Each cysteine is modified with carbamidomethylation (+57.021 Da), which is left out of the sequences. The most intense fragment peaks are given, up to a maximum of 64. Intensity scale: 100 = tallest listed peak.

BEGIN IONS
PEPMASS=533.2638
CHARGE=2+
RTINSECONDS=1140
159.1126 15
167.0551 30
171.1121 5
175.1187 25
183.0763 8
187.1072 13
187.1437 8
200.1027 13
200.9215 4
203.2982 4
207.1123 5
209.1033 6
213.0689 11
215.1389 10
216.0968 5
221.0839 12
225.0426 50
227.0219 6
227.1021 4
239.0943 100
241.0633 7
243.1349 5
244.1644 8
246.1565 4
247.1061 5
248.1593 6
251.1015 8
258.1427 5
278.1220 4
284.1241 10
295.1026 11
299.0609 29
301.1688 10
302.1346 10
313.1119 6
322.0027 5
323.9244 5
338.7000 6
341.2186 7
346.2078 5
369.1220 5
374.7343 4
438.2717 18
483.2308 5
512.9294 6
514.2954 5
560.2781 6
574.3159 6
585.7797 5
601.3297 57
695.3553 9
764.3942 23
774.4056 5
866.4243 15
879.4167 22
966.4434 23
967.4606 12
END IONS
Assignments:
* 159.1126 = a2
* 175.1187 = y1
* 187.1072 = b2
* 284.1241 = b3-H2O
* 301.1688 = y5++
* 302.1346 = b3
* 601.3297 = y5
* 764.3942 = y6
* 879.4167 = y7
* 966.4434 = y8
Best candidate: VSDYPTLDR (prob. 0.99)
Modified residues: none
Theoretical neutral mass: 1064.5138 Da
Error: -0.7 ppm
Bond coverage: 5 of 8
Precursor neutral mass: 1064.513 Da

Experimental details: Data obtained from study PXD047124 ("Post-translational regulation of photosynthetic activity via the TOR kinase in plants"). Species: Nicotiana benthamiana. Agroinfiltrated leaves; biotin-labelled proteins enriched on streptavidin beads, or GFP-fusions immunoprecipitated with anti-GFP nanobody beads; on-bead or S-trap trypsin digestion; C18 nanoLC, Q Exactive Plus positive mode, top-10 DDA. Conditions of this sample: material: leaf; treatment: biotin labelling; time: 30 min; extract: streptavidin enrichment of biotinylated proteins. Digestion protease: trypsin. Dissociation method: HCD.